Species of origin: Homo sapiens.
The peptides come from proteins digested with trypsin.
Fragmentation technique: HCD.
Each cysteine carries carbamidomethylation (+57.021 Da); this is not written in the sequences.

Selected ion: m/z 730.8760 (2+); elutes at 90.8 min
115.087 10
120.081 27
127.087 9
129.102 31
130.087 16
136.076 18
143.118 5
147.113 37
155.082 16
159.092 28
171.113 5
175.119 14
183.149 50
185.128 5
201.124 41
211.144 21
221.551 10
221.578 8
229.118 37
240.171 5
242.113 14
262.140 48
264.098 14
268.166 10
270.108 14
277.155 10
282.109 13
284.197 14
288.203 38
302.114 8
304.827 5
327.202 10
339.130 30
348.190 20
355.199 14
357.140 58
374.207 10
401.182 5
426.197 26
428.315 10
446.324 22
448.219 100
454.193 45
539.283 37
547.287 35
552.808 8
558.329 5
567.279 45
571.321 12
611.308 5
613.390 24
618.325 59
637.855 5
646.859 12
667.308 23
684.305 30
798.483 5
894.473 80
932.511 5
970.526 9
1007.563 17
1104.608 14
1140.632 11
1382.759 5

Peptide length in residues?
Number of residues: 13.

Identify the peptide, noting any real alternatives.
(-17.03)-QTSGPLYLAVWDK
Certainty: 0.99

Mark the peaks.
448.219 (y3), 894.473 (y7), 618.325 (y5), 357.140 (b4), 183.149 (int. PL-CO), 262.140 (y2), 454.193 (b5), 567.279 (b6), 539.283 (a6), 147.113 (y1), 547.287 (y4), 129.102 (y1-H2O), 339.130 (b4-H2O), 159.092 (imm. W), 426.197 (a5), 211.144 (int. PL), 348.190 (int. YLA), 136.076 (imm. Y), 1007.563 (y8), 130.087 (y1-NH3), 155.082 (int. GP), 355.199 (int. SGPL), 242.113 (int. SGP), 1104.608 (y9), 284.197 (int. LAV), 282.109 (b3-H2O), 277.155 (int. LY), 374.207 (int. PLY), 268.166 (int. GPL), 127.087 (int. GP-CO), 552.808 (y9(2+)), 302.114 (int. WD), 558.329 (int. PLYLA), 143.118 (int. AV-CO), 401.182 (int. VWD), 171.113 (int. AV), 185.128 (int. LA)

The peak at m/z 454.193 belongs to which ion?
The peak at m/z 454.193 is assigned to b5, which represents the first 5 residues (QTSGP), charge 1+.

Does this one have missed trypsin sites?
Zero missed sites.